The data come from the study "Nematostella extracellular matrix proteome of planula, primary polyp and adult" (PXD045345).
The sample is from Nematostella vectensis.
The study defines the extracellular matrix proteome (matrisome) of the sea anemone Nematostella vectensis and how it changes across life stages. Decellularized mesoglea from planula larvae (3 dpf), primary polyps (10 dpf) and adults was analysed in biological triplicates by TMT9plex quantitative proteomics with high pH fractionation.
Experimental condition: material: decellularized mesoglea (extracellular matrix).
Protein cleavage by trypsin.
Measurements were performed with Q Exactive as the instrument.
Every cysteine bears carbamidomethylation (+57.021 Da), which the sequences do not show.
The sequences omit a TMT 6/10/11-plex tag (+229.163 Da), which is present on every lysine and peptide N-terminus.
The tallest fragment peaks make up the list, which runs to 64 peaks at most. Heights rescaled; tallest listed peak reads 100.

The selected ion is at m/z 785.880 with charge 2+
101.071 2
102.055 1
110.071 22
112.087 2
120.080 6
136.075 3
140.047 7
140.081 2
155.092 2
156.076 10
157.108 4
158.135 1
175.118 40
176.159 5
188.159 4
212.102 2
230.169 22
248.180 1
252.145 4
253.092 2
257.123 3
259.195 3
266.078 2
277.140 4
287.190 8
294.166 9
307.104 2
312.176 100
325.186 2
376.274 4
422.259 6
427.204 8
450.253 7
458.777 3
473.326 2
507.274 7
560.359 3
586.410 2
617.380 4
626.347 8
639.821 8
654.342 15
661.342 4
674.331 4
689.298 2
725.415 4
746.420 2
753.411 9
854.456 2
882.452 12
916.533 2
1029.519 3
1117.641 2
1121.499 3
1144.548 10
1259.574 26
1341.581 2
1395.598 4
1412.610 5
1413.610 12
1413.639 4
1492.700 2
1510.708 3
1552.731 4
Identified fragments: 312.176 (y2) | 175.118 (y1) | 1259.574 (b9) | 110.071 (H immonium) | 230.169 (cleaved tag) | 654.342 (b4) | 882.452 (b6) | 1144.548 (b8) | 753.411 (b5) | 294.166 (y2-18) | 287.190 (b1) | 427.204 (y3) | 626.347 (a4) | 507.274 (b3) | 450.253 (b2) | 422.259 (a2) | 120.080 (F immonium) | 157.108 (y1-18) | 725.415 (a5) | 1121.499 (y9) | 259.195 (a1) | 1029.519 (b7) | 136.075 (Y immonium) | 253.092 (int DH) | 112.087 (R-17 immonium) | 689.298 (y5) | 854.456 (a6) | 102.055 (E immonium)
Candidate: GYGFVEFDDHR (prob. 0.99)
PTMs: only the fixed ones
Molecular formula: C69[13C]4H100N17[15N]O21
Intensity explained: 73%
Species: Nematostella vectensis